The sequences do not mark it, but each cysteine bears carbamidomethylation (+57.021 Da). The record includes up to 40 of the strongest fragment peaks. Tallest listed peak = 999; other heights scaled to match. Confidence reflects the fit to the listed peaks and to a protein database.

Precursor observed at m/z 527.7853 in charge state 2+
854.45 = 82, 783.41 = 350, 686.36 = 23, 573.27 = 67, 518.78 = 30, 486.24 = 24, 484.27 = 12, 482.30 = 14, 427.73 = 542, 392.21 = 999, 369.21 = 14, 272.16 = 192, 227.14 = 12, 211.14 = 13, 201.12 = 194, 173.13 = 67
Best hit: SLAPISSSHR
Certainty: 99%
Modified residues: none | Chemical formula: C44H75N15O15 | Precursor error: -0.6 ppm | Measured neutral mass: 1053.556 Da
Fragment matches: 486.24 = y4, 573.27 = y5 +S, 686.36 = y6 +I, 783.41 = y7 +P, 392.21 = y7^2, 854.45 = y8 +A, 427.73 = y8^2, 484.27 = y9^2 +L, 201.12 = b2 +SL, 272.16 = b3 +A, 369.21 = b4 +P, 482.30 = b5 +I, 173.13 = a2, 518.78 = parent-H2O^2, 211.14 = int(PI)

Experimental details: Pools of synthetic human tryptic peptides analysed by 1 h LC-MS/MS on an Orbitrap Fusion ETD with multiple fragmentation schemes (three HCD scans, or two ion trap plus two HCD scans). Fragment ions were generated by HCD. No biological sample was used; the peptides were synthesised.